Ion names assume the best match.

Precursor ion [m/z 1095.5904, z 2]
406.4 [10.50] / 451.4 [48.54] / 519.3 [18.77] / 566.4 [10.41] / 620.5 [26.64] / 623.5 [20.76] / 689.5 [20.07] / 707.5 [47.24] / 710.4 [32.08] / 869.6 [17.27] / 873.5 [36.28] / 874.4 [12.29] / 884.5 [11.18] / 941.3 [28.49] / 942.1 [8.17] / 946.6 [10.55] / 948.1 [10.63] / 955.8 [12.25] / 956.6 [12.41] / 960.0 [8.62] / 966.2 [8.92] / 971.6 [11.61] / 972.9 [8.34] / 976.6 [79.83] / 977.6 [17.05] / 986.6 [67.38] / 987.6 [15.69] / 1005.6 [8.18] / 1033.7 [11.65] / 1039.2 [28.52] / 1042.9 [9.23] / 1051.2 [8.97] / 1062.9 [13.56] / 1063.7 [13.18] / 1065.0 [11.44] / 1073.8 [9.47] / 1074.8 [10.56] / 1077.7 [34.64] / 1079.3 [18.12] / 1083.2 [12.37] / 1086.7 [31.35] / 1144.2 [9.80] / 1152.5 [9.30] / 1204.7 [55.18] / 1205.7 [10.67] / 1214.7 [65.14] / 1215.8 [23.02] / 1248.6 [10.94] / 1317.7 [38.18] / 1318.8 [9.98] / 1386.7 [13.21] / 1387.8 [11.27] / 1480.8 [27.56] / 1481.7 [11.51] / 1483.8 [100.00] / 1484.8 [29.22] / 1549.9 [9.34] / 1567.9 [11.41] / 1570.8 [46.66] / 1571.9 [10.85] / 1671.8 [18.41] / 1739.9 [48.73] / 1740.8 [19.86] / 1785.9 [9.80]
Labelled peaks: 406.4 b1+, 451.4 y1+, 519.3 b2+, 566.4 y2+, 620.5 b3+, 623.5 y3+, 689.5 b4-H2O+, 707.5 b4+, 710.4 y4+, 873.5 y5+, 874.4 y5+ M+1, 976.6 b7+, 977.6 b7+ M+1, 986.6 y6+, 987.6 y6+ M+1, 1086.7 precursor-H2O++, 1204.7 b9+, 1205.7 b9+ M+1, 1214.7 y8+, 1215.8 y8+ M+1, 1317.7 b10+, 1318.8 b10+ M+1, 1386.7 y10+, 1387.8 y10+ M+1, 1480.8 b11+, 1481.7 b11+ M+1, 1483.8 y11+, 1484.8 y11+ M+1, 1549.9 b12-H2O+, 1567.9 b12+, 1570.8 y12+, 1571.9 y12+ M+1, 1671.8 y13+, 1739.9 b14+, 1740.8 b14+ M+1
Best match: [TMTpro]-TLTSPGDLDIYSGDK[TMTpro]
Estimated probability: 0.99
Monoisotopic mass: 2189.1713 Da | Precursor mass error: -2.3 ppm | Explained intensity: 74% | Protein: Coiled-coil domain-containing protein 138 (CCDC138, Q96M89) | Species: Homo sapiens | Measured neutral mass: 2189.166 Da | Order taken from the database: G6-D7, L8-D9

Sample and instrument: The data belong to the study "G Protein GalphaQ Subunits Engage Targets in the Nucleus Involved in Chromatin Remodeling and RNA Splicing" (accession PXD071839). Organism: Homo sapiens. Digest: trypsin. Instrument: Orbitrap Fusion, CID. Fragment masses are of low resolution, good to about 0.5 m/z.